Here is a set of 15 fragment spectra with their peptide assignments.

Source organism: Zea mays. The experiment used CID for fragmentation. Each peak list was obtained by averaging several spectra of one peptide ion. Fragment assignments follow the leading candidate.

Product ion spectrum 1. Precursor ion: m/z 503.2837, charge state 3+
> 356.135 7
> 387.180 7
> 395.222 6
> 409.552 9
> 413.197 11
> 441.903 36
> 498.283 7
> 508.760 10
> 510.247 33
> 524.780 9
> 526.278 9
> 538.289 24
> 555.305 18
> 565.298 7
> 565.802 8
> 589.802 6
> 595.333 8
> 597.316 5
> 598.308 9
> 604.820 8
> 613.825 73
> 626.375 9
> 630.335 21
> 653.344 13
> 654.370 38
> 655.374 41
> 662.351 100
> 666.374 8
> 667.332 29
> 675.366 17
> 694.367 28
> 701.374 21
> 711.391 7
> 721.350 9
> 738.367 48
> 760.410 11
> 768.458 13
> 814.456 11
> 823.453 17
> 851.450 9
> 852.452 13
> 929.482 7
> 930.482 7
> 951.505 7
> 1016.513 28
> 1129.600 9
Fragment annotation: 630.335 -> y5; 701.374 -> y6 +A; 814.456 -> y7 +I; 929.482 -> y8 +D; 1016.513 -> y9 +S; 508.760 -> y9²⁺; 1129.600 -> y10 +L; 565.298 -> y10²⁺; 613.825 -> y11²⁺ +P; 409.552 -> y11³⁺; 662.351 -> y12²⁺ +P; 441.903 -> y12³⁺; 694.367 -> b7; 387.180 -> y3-H2O; 604.820 -> y11-H2O²⁺; 653.344 -> y12-H2O²⁺; 666.374 -> a7; 356.135 -> internal-PEE; 395.222 -> internal-PPLS; 413.197 -> internal-PLSD; 510.247 -> internal-PPLSD; 526.278 -> internal-PLSDI; 597.316 -> internal-PLSDIA; 565.802 -> y10²⁺ isotope; 930.482 -> y8 isotope
Candidates, best first:
- ALPPLSDIAKPEEK (prob. 99%)
Share of listed intensity explained: 58%; Residues the ladder does not order: A1-L2, K10-K14

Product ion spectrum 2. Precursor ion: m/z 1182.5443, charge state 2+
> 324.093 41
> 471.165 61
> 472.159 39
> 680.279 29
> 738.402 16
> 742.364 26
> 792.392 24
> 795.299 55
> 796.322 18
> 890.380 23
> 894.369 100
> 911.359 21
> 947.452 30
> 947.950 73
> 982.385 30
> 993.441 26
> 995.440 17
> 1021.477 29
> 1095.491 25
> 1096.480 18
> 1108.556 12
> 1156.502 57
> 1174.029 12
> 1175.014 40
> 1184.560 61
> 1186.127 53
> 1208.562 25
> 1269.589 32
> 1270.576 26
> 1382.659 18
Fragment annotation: 680.279 -> y6; 795.299 -> y7 +D; 894.369 -> y8 +V; 993.441 -> y9 +V; 1156.502 -> y10 +Y; 1269.589 -> y11 +I; 1382.659 -> y12 +I; 947.452 -> y17²⁺; 324.093 -> b2 +C[Carbamidomethyl]Y; 471.165 -> b3 +F; 911.359 -> b7; 982.385 -> b8 +A; 1095.491 -> b9 +I; 1208.562 -> b10 +I; 1174.029 -> prec-NH3²⁺; 1096.480 -> b9 isotope; 1270.576 -> y11 isotope
Candidates, best first:
- C[Carbamidomethyl]YFPNTQAIIYVVDSSDTDR (prob. 99%)
Share of listed intensity explained: 58%; Residues the ladder does not order: C1-Y2, P4-Q7, S15-R20

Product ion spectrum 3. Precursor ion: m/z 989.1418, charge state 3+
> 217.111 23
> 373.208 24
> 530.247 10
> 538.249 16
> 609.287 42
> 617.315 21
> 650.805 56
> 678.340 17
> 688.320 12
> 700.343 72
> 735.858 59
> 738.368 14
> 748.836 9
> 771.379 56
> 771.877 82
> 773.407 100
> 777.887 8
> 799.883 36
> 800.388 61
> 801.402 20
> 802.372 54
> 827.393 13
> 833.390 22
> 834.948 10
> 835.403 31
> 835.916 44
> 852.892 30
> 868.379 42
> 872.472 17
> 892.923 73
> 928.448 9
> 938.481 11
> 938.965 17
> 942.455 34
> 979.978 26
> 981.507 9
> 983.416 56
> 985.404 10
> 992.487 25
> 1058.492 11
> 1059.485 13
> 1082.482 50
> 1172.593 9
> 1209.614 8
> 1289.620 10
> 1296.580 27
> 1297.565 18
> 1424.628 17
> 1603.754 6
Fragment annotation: 538.249 -> y4; 609.287 -> y5 +A; 868.379 -> y7 +C[Carbamidomethyl]V; 983.416 -> y8 +D; 1082.482 -> y9 +V; 1296.580 -> y11 +DV; 1424.628 -> y13 +GA; 833.390 -> y16²⁺ +VAA; 1058.492 -> b10; 650.805 -> b12²⁺ +LE; 700.343 -> b13²⁺ +V; 735.858 -> b14²⁺ +A; 771.379 -> b15²⁺ +A; 799.883 -> b16²⁺ +G; 835.403 -> b17²⁺ +A; 892.923 -> b18²⁺ +D; 942.455 -> b19²⁺ +V; 771.877 -> b15²⁺ isotope; 800.388 -> b16²⁺ isotope; 835.916 -> b17²⁺ isotope; 1059.485 -> b10 isotope; 1297.565 -> y11 isotope
Candidates, best first:
- DSPNALHSHVLEVAAGADVVDC[Carbamidomethyl]VAEYAR (prob. 90%)
Share of listed intensity explained: 64%; Residues the ladder does not order: D1-V10, L11-E12, C22-V23, E25-R28

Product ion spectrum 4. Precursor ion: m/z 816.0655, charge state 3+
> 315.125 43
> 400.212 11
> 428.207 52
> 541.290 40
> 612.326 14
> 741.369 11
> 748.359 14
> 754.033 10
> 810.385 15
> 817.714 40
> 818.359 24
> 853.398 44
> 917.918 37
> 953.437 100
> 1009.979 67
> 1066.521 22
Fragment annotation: 853.398 -> y16²⁺; 917.918 -> y17²⁺ +E; 953.437 -> y18²⁺ +A; 1009.979 -> y19²⁺ +I; 1066.521 -> y20²⁺ +L; 754.033 -> y21³⁺ +Q; 315.125 -> b3 +ADQ; 428.207 -> b4 +L; 541.290 -> b5 +I; 612.326 -> b6 +A; 741.369 -> b7 +E; 400.212 -> a4
Candidates, best first:
- ADQLIAEGAMHGGDRPFSLFEGK (prob. 90%)
Share of listed intensity explained: 83%; Residues the ladder does not order: A1-D2, G8-K23

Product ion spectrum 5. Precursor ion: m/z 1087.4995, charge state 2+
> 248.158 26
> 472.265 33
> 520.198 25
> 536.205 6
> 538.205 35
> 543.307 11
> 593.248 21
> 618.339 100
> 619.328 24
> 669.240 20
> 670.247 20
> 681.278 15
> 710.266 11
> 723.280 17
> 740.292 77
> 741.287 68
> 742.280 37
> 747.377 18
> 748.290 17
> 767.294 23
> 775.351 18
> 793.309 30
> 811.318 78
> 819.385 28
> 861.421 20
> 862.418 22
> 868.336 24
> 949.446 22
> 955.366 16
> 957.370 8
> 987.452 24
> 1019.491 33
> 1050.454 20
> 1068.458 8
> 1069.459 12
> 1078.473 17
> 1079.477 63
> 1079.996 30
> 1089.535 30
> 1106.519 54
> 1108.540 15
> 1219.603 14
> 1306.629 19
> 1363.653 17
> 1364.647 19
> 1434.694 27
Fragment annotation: 248.158 -> y2 +TK; 618.339 -> y6; 747.377 -> y7 +E; 861.421 -> y8 +N; 1019.491 -> y10 +AS; 1106.519 -> y11 +S; 1219.603 -> y12 +L; 1306.629 -> y13 +S; 1363.653 -> y14 +G; 1434.694 -> y15 +A; 538.205 -> b5; 669.240 -> b6 +M; 740.292 -> b7 +A; 811.318 -> b8 +A; 868.336 -> b9 +G; 955.366 -> b10 +S; 1068.458 -> b11 +L; 520.198 -> b5-H2O; 793.309 -> b8-H2O; 1050.454 -> b11-H2O; 1078.473 -> prec-H2O²⁺; 741.287 -> b7 isotope; 742.280 -> b7 2nd isotope; 862.418 -> y8 isotope; 1364.647 -> y14 isotope
Candidates, best first:
- DSYTAMAAGSLSASNEPSSVTK (prob. 99%)
Share of listed intensity explained: 65%; Residues the ladder does not order: D1-A5, A13-S14, P17-V20, T21-K22

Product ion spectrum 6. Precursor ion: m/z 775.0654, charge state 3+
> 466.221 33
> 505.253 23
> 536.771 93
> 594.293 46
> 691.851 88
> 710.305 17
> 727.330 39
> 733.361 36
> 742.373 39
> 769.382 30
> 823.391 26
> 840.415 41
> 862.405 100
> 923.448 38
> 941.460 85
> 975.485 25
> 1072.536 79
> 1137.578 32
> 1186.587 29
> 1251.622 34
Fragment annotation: 505.253 -> y5; 733.361 -> y7 +EV; 862.405 -> y8 +E; 975.485 -> y9 +I; 1072.536 -> y10 +P; 536.771 -> y10²⁺; 1186.587 -> y11 +N; 691.851 -> y13²⁺ +PV; 742.373 -> y14²⁺ +T; 466.221 -> b5; 727.330 -> b7 +NF; 840.415 -> b8 +L; 941.460 -> b9 +T; 1137.578 -> b11 +PV; 1251.622 -> b12 +N; 710.305 -> b7-NH3; 823.391 -> b8-NH3; 923.448 -> b9-H2O; 769.382 -> prec-NH3³⁺
Candidates, best first:
- DGPPVNFLTPVNPIEEVEGATK (prob. 90%)
Share of listed intensity explained: 95%; Residues the ladder does not order: D1-V5, N6-F7, P10-V11, E16-V17, E18-K22

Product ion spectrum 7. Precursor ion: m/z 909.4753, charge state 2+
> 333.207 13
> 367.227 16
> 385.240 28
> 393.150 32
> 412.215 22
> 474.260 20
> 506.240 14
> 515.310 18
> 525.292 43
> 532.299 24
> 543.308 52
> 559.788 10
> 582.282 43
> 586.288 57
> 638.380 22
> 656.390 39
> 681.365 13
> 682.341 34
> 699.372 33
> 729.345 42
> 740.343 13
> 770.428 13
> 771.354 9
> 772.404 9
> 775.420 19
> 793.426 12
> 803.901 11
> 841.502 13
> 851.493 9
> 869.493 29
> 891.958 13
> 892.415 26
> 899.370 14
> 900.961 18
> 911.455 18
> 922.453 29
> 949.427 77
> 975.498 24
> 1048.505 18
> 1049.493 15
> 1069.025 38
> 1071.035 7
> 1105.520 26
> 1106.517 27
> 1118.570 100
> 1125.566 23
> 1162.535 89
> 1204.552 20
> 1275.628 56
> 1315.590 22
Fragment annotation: 582.282 -> y5; 729.345 -> y6 +F; 892.415 -> y7 +Y; 949.427 -> y8 +G; 1048.505 -> y9 +V; 1105.520 -> y10 +G; 1162.535 -> y11 +G; 1275.628 -> y12 +L; 543.308 -> b6; 656.390 -> b7 +L; 770.428 -> b9 +GG; 869.493 -> b10 +V; 412.215 -> b5-H2O; 525.292 -> b6-H2O; 638.380 -> b7-H2O; 851.493 -> b10-H2O; 515.310 -> a6; 841.502 -> a10; 900.961 -> prec-NH3²⁺; 1049.493 -> y9 isotope; 1106.517 -> y10 isotope
Candidates, best first:
- AALSSLLGGVGYFYGQSK (prob. 90%)
Share of listed intensity explained: 51%; Residues the ladder does not order: A1-L6, Y14-K18

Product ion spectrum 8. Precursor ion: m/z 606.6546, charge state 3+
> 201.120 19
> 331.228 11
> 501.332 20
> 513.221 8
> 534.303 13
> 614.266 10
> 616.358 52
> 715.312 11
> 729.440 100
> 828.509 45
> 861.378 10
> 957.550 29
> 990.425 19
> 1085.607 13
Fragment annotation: 331.228 -> y3 +IAK; 501.332 -> y5 +AV; 616.358 -> y6 +D; 729.440 -> y7 +I; 828.509 -> y8 +V; 957.550 -> y9 +E; 1085.607 -> y10 +Q; 861.378 -> b9; 990.425 -> b10 +E; 534.303 -> y10-H2O²⁺; 513.221 -> b6-H2O; 614.266 -> b7-H2O; 715.312 -> b8-H2O; 201.120 -> a2
Candidates, best first:
- DLGGTSTTQEVIDAVIAK (prob. 90%)
Share of listed intensity explained: 100%; Residues the ladder does not order: D1-T8, A14-V15, I16-K18

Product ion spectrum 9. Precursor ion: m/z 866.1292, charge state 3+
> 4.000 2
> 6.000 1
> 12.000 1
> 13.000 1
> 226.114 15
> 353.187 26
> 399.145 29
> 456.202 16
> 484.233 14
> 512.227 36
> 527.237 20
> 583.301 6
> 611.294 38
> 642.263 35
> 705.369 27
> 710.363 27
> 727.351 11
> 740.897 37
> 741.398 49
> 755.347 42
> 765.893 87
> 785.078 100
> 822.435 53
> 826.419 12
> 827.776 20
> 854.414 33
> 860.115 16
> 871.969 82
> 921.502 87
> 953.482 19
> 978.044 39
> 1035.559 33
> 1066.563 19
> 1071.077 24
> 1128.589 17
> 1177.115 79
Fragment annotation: 705.369 -> y5; 353.187 -> y5²⁺; 765.893 -> y14²⁺; 822.435 -> y15²⁺ +L; 871.969 -> y16²⁺ +V; 921.502 -> y17²⁺ +V; 978.044 -> y18²⁺ +I; 1035.559 -> y19²⁺ +D; 1071.077 -> y20²⁺ +A; 1128.589 -> y21²⁺ +D; 1177.115 -> y22²⁺ +P; 785.078 -> y22³⁺; 827.776 -> y23³⁺ +K; 456.202 -> b4; 527.237 -> b5 +A; 642.263 -> b6 +D; 755.347 -> b7 +I; 854.414 -> b8 +V; 953.482 -> b9 +V; 1066.563 -> b10 +L; 226.114 -> b2-H2O; 727.351 -> a7; 826.419 -> a8; 860.115 -> prec-H2O³⁺; 399.145 -> internal-PDAD; 512.227 -> internal-PDADI; 611.294 -> internal-PDADIV
Candidates, best first:
- DKPDADIVVLPVGSVVTADYRPNR (prob. 90%)
Share of listed intensity explained: 88%; Residues the ladder does not order: P11-D19, Y20-R24

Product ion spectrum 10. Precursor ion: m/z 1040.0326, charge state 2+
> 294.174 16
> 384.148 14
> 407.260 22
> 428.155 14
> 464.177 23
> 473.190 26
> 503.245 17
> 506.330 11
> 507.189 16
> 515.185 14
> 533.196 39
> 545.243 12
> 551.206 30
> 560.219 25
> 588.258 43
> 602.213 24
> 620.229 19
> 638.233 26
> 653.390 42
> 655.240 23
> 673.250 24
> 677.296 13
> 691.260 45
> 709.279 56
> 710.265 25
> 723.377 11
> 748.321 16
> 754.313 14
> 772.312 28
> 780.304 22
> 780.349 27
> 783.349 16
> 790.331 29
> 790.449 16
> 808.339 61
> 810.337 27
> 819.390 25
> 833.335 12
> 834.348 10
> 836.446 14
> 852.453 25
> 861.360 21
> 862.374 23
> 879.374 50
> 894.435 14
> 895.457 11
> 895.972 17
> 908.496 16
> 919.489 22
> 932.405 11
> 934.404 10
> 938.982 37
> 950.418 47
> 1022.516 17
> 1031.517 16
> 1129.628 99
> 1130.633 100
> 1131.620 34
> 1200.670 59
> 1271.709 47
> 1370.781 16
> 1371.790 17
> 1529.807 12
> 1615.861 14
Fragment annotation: 294.174 -> y2 +FK; 407.260 -> y3 +L; 506.330 -> y4 +V; 653.390 -> y5 +F; 790.449 -> y6 +H; 919.489 -> y7 +E; 1129.628 -> y9 +PI; 1200.670 -> y10 +A; 1271.709 -> y11 +A; 1370.781 -> y12 +V; 1615.861 -> y15 +SSA; 895.457 -> y17²⁺ +SS; 938.982 -> y18²⁺ +S; 464.177 -> b5; 551.206 -> b6 +S; 638.233 -> b7 +S; 709.279 -> b8 +A; 808.339 -> b9 +V; 879.374 -> b10 +A; 950.418 -> b11 +A; 533.196 -> b6-H2O; 620.229 -> b7-H2O; 691.260 -> b8-H2O; 790.331 -> b9-H2O; 861.360 -> b10-H2O; 932.405 -> b11-H2O; 780.349 -> a9; 1031.517 -> prec-NH3²⁺; 723.377 -> internal-PIEHFV; 862.374 -> b10-H2O isotope; 895.972 -> y17²⁺ isotope; 1130.633 -> y9 isotope; 1131.620 -> y9 2nd isotope; 1371.790 -> y12 isotope
Candidates, best first:
- AMSSSSSAVAAPIEHFVLFK (prob. 99%)
Share of listed intensity explained: 66%; Residues the ladder does not order: A1-M2, P12-I13, F19-K20

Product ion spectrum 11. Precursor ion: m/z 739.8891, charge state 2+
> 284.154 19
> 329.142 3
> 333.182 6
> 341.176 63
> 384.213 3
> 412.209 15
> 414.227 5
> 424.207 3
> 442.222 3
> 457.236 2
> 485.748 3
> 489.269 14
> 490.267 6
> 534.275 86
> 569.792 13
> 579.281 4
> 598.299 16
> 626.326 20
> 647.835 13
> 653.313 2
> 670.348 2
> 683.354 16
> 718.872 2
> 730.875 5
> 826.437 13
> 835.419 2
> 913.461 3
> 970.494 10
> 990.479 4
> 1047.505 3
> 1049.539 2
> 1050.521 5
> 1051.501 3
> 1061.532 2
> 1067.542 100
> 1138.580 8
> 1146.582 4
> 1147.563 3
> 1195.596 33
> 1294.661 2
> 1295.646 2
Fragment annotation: 333.182 -> y3 +TGR; 489.269 -> y5 +GV; 626.326 -> y6 +H; 826.437 -> y8 +SL; 913.461 -> y9 +S; 457.236 -> y9²⁺; 970.494 -> y10 +G; 485.748 -> y10²⁺; 1067.542 -> y11 +P; 534.275 -> y11²⁺; 1138.580 -> y12 +A; 569.792 -> y12²⁺; 1195.596 -> y13 +G; 598.299 -> y13²⁺; 1294.661 -> y14 +V; 647.835 -> y14²⁺; 683.354 -> y15²⁺ +A; 284.154 -> b3 +[Acetyl]-AAV; 341.176 -> b4 +G; 412.209 -> b5 +A; 653.313 -> b8 +PGS; 990.479 -> b11 +SLH; 1047.505 -> b12 +G; 1146.582 -> b13 +V; 1049.539 -> y11-H2O; 1050.521 -> y11-NH3; 835.419 -> b10-H2O; 384.213 -> a5; 730.875 -> prec-H2O²⁺; 329.142 -> internal-PGSS; 442.222 -> internal-PGSSL; 579.281 -> internal-PGSSLH; 490.267 -> y5 isotope; 1295.646 -> y14 isotope
Candidates, best first:
- [Acetyl]-AAVGAPGSSLHGVTGR (prob. 99%)
Share of listed intensity explained: 96%; Residues the ladder does not order: S9-L10, T14-R16

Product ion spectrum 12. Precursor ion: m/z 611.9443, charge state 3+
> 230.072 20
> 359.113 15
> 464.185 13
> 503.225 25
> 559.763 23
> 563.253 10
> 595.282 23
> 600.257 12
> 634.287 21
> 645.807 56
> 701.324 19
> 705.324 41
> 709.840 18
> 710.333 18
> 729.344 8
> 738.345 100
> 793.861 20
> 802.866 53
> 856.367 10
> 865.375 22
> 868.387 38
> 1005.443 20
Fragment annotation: 464.185 -> y3 +C[Carbamidomethyl]ER; 563.253 -> y4 +V; 634.287 -> y5 +A; 705.324 -> y6 +A; 868.387 -> y7 +Y; 1005.443 -> y8 +H; 503.225 -> y8²⁺; 559.763 -> y9²⁺ +L; 595.282 -> y10²⁺ +A; 645.807 -> y11²⁺ +T; 709.840 -> y12²⁺ +Q; 738.345 -> y13²⁺ +G; 802.866 -> y14²⁺ +E; 230.072 -> b2 +DN; 359.113 -> b3 +E; 701.324 -> y12-NH3²⁺; 729.344 -> y13-H2O²⁺; 793.861 -> y14-H2O²⁺; 710.333 -> y12²⁺ isotope
Candidates, best first:
- DNEGQTALHYAAVC[Carbamidomethyl]ER (prob. 99%)
Share of listed intensity explained: 93%; Residues the ladder does not order: D1-N2, C14-R16

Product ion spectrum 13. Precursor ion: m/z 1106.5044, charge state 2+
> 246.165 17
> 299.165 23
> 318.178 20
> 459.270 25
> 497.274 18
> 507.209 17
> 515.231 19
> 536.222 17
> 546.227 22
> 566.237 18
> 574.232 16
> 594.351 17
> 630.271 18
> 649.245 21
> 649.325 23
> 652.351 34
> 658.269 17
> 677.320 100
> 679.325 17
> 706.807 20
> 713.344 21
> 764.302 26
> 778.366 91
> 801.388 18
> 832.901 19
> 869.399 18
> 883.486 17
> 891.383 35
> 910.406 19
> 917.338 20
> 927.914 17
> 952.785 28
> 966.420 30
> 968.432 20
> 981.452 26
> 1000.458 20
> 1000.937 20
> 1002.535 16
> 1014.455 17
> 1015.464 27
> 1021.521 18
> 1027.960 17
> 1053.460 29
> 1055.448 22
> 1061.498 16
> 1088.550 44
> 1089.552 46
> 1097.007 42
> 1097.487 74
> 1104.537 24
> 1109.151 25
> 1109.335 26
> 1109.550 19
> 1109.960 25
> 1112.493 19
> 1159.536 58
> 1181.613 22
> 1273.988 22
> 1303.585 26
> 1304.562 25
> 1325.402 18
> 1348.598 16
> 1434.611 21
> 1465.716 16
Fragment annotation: 713.344 -> y5; 1015.464 -> y8 +QSS; 1159.536 -> y10 +GS; 1303.585 -> y12 +GS; 1434.611 -> y13 +M; 1000.458 -> y18²⁺; 507.209 -> b4; 677.320 -> b6 +GL; 778.366 -> b7 +T; 966.420 -> b9 +MG; 1053.460 -> b10 +S; 869.399 -> y7-H2O; 546.227 -> b5-H2O; 891.383 -> b8-H2O; 649.325 -> a6; 1097.487 -> prec-H2O²⁺; 318.178 -> internal-FGL
Candidates, best first:
- DPFFGLTMGSGSQSSYDIFR (prob. 90%)
Share of listed intensity explained: 38%; Residues the ladder does not order: D1-P2, G5-L6, G11-S12, Q13-S15, Y16-R20

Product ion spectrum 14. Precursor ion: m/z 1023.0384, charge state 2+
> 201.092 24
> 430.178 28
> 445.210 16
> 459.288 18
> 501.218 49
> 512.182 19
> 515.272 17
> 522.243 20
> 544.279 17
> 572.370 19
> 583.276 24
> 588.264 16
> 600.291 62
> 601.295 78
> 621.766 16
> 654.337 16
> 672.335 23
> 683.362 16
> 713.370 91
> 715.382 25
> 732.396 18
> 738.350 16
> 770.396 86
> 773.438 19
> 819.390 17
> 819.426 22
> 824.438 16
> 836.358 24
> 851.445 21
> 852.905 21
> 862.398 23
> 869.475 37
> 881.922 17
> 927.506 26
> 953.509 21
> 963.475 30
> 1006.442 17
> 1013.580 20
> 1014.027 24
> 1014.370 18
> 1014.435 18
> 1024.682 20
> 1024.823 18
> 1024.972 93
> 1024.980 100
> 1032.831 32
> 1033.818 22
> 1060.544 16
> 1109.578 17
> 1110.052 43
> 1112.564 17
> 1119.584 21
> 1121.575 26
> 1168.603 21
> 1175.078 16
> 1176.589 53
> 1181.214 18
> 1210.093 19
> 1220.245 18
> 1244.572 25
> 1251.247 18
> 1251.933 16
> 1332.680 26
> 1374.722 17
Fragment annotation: 459.288 -> y4; 572.370 -> y5 +L; 732.396 -> y6 +C[Carbamidomethyl]; 819.426 -> y7 +S; 963.475 -> y9 +GS; 1119.584 -> y11 +GV; 1176.589 -> y12 +G; 1332.680 -> y14 +GV; 501.218 -> b6; 600.291 -> b7 +V; 713.370 -> b8 +I; 770.396 -> b9 +G; 869.475 -> b10 +V; 715.382 -> y6-NH3; 851.445 -> b10-H2O; 1121.575 -> b14-H2O; 1014.027 -> prec-H2O²⁺
Candidates, best first:
- AGDSVAVIGVGGVGSSC[Carbamidomethyl]LQIAK (prob. 99%)
Share of listed intensity explained: 35%; Residues the ladder does not order: A1-A6, G12-V13, G14-S15, Q19-K22

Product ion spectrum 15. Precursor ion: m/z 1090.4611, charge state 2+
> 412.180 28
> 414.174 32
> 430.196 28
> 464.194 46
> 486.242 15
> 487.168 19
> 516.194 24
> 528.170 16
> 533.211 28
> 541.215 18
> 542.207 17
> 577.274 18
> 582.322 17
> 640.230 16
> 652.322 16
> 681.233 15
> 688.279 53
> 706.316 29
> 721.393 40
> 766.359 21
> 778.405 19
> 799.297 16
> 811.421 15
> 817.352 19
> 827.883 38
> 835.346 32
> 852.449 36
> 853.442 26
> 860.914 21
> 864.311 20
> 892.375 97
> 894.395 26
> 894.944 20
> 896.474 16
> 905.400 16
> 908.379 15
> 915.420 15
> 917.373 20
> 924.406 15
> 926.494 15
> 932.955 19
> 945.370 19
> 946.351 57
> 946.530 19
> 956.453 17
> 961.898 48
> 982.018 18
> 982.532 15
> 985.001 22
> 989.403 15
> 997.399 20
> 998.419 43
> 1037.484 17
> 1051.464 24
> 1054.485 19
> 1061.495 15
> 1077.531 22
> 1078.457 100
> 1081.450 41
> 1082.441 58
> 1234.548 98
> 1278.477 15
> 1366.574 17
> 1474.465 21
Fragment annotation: 464.194 -> y4; 577.274 -> y5 +I; 706.316 -> y6 +E; 835.346 -> y7 +E; 892.375 -> y8 +G; 1078.457 -> y9 +W; 1234.548 -> y11 +GV; 961.898 -> y17²⁺; 997.399 -> y18²⁺ +A; 430.196 -> b5; 688.279 -> b7 +EE; 946.351 -> b9 +EE; 817.352 -> y7-H2O; 917.373 -> y16-H2O²⁺; 412.180 -> b5-H2O; 541.215 -> b6-H2O; 799.297 -> b8-H2O; 1081.450 -> prec-H2O²⁺
Candidates, best first:
- DAAATEEEEGVWGEEISDDK (prob. 99%)
Share of listed intensity explained: 44%; Residues the ladder does not order: D1-A2, A4-T5, G10-V11, S17-K20